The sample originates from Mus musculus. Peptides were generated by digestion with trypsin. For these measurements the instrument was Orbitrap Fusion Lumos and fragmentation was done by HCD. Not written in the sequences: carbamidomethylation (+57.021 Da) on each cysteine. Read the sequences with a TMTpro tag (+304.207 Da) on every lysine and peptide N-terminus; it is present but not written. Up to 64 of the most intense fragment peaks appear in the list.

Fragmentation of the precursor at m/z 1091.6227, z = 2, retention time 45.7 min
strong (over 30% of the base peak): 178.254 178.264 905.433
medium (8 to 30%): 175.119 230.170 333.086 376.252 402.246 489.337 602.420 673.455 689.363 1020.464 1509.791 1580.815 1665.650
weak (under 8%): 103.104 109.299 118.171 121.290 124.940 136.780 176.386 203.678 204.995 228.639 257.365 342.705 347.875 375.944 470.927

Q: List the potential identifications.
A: ALLAGKDSETGENIR (99%)

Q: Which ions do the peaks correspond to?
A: 905.433 y8+, 489.337 b2+, 376.252 b1+, 602.420 b3+, 1580.815 y12+, 689.363 y6+, 175.119 y1+, 1020.464 y9+, 1509.791 y11+, 402.246 y3+, 673.455 b4+

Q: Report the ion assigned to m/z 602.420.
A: m/z: 602.420 | Ion: b3+ | Description: the first 3 residues (ALL), charge 1+